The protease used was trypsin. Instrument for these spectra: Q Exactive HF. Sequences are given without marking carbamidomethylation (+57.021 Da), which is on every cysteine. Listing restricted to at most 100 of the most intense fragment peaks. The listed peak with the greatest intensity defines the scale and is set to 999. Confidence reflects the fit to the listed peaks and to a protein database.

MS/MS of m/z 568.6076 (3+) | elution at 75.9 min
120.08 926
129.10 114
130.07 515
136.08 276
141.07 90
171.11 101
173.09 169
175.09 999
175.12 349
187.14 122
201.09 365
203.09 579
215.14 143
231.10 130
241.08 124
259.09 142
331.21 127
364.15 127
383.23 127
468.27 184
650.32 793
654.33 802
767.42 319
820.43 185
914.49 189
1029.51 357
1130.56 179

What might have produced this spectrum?
- MAEELTDFLGEHGVR	near certain

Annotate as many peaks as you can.
175.09 (a2), 120.08 (immonium F), 654.33 (y6), 203.09 (b2), 201.09 (int AE), 1029.51 (y9), 175.12 (y1), 767.42 (y7), 914.49 (y8), 468.27 (y4), 1130.56 (y10), 173.09 (int AE-CO), 215.14 (int LT), 259.09 (int EE), 231.10 (int EE-CO), 364.15 (int TDF), 331.21 (y3), 241.08 (int EE-H2O), 187.14 (int LT-CO), 171.11 (int LG)

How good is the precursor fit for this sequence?
The mass error is +1.5 ppm, as the calculated m/z is 568.6068.

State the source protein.
UvrABC system protein B (uvrB, A0A147EZY2, Microbacterium testaceum), residues 461 to 475 (other genes whose proteins hold it: 2).